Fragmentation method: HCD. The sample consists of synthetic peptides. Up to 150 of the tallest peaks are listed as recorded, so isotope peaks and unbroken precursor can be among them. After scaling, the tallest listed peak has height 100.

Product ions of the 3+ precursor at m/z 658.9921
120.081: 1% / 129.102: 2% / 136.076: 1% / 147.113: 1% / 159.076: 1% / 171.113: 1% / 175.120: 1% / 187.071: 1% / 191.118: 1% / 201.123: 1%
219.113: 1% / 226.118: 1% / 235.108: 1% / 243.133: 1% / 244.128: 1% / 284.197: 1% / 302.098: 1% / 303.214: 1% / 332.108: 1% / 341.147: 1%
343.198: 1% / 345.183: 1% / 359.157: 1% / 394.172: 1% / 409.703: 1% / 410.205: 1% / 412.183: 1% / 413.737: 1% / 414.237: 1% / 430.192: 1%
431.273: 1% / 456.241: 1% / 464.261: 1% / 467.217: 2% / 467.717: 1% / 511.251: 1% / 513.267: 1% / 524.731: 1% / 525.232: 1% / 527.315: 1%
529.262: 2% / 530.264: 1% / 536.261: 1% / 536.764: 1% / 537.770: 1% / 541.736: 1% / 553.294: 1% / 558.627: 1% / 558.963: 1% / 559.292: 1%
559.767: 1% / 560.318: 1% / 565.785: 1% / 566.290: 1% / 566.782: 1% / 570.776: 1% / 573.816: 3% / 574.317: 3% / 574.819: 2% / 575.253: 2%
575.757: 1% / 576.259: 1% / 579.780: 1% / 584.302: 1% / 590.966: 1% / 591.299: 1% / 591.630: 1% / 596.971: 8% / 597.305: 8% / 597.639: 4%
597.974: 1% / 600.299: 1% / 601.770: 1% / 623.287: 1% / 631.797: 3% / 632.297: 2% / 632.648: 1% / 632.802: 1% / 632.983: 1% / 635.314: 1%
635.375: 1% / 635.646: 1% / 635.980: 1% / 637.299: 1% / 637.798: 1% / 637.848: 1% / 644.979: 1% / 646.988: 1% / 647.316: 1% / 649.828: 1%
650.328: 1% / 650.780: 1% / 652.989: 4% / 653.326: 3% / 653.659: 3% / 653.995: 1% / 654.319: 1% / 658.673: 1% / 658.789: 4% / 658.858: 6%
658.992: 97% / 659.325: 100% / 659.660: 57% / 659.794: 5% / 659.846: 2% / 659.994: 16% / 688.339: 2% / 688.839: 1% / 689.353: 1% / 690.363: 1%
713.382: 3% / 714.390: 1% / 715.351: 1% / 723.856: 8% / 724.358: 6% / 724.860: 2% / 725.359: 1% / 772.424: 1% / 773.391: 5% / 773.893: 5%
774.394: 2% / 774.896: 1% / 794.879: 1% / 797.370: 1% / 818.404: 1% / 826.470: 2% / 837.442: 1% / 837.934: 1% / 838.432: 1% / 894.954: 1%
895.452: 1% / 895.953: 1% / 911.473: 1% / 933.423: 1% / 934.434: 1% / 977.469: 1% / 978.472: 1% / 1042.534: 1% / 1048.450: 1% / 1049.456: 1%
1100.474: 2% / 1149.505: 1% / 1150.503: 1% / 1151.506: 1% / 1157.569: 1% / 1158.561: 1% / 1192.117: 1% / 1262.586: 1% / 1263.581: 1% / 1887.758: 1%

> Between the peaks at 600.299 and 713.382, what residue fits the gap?
They sit 113.083 apart, and that matches leucine or isoleucine (L/I) (residue mass 113.084).

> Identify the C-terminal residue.
Arginine, R.

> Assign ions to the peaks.
175.120 y1 +R; 303.214 y2 +K; 431.273 y3 +Q; 560.318 y4 +E; 689.353 y5 +E; 345.183 y5²⁺; 818.404 y6 +E; 409.703 y6²⁺; 933.423 y7 +D; 467.217 y7²⁺; 1048.450 y8 +D; 524.731 y8²⁺; 1149.505 y9 +T; 575.253 y9²⁺; 1262.586 y10 +L; 631.797 y10²⁺; 688.339 y11²⁺ +I; 723.856 y12²⁺ +A; 773.391 y13²⁺ +V; 837.442 y14²⁺ +K; 558.627 y14³⁺; 894.954 y15²⁺ +D; 596.971 y15³⁺; 635.314 y16³⁺ +D; 187.071 b2 +AD; 302.098 b3 +D; 430.192 b4 +K; 529.262 b5 +V; 600.299 b6 +A; 713.382 b7 +I; 826.470 b8 +L; 413.737 b8²⁺; 464.261 b9²⁺ +T; 1042.534 b10 +D; 1157.569 b11 +D; 623.287 y10-NH3²⁺; 715.351 y12-NH3²⁺; 412.183 b4-H2O; 511.251 b5-H2O; 570.776 b11-NH3²⁺; 159.076 a2; 652.989 p-H2O³⁺; 658.992 p³⁺; 171.113 VA internal; 244.128 DK internal; 284.197 VAI internal; 332.108 TDD internal; 343.198 DKV internal; 359.157 DDK internal; 414.237 DKVA internal; 410.205 y6²⁺ iso1; 467.717 y7²⁺ iso1; 525.232 y8²⁺ iso1; 530.264 b5 iso1; 558.963 y14³⁺ iso1; 559.292 y14³⁺ iso2; 575.757 y9²⁺ iso1; 576.259 y9²⁺ iso2; 597.305 y15³⁺ iso1; 597.639 y15³⁺ iso2; 597.974 y15³⁺ iso3; 632.297 y10²⁺ iso1; 632.802 y10²⁺ iso2; 635.646 y16³⁺ iso1; 635.980 y16³⁺ iso2; 653.326 p-H2O³⁺ iso1; 653.659 p-H2O³⁺ iso2; 653.995 p-H2O³⁺ iso3; 659.325 p³⁺ iso1; 659.660 p³⁺ iso2; 659.994 p³⁺ iso3; 688.839 y11²⁺ iso1; 690.363 y5 iso1; 714.390 b7 iso1; 724.358 y12²⁺ iso1; 724.860 y12²⁺ iso2; 725.359 y12²⁺ iso3; 773.893 y13²⁺ iso1; 774.394 y13²⁺ iso2; 774.896 y13²⁺ iso3; 895.452 y15²⁺ iso1; 895.953 y15²⁺ iso2; 934.434 y7 iso1; 1049.456 y8 iso1; 1150.503 y9 iso1; 1151.506 y9 iso2; 1263.581 y10 iso1

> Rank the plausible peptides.
ADDKVAILTDDEEEQKR - 0.99